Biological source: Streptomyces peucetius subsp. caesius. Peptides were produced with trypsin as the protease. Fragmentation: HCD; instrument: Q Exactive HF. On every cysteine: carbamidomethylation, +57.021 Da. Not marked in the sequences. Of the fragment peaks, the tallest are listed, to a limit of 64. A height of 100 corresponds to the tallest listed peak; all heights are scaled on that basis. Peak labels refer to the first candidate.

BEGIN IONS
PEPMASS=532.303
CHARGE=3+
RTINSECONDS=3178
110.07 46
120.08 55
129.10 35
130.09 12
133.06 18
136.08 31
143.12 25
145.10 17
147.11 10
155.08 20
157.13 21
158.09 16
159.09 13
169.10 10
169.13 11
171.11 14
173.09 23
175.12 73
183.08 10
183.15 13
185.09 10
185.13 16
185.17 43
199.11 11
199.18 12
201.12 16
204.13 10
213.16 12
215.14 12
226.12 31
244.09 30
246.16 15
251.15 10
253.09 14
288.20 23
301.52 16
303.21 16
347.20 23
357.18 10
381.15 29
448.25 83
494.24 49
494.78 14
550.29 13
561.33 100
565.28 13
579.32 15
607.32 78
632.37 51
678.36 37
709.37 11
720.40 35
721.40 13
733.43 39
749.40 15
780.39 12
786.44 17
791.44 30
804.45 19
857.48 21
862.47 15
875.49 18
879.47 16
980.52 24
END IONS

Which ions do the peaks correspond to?
y1 +R = 175.12, y2 +A = 246.16, y3 +T = 347.20, y4 +T = 448.25, y5 +L = 561.33, y6 +A = 632.37, y7 +T = 733.43, y8 +A = 804.45, y9 +A = 875.49, b4 = 381.15, b5 +L = 494.24, b6 +I = 607.32, b7 +I = 720.40, b8 +A = 791.44, b9 +A = 862.47, y1-NH3 = 158.09, y8-H2O = 786.44, y9-H2O = 857.48, a6 = 579.32, int AT-CO = 145.10, int AT-H2O = 155.08, int IA-CO = 157.13, int AT = 173.09, int IA = 185.13, int LT = 215.14, int HD = 253.09, H immonium = 110.07

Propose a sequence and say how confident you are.
GAHDLIIAATALTTAR (99%)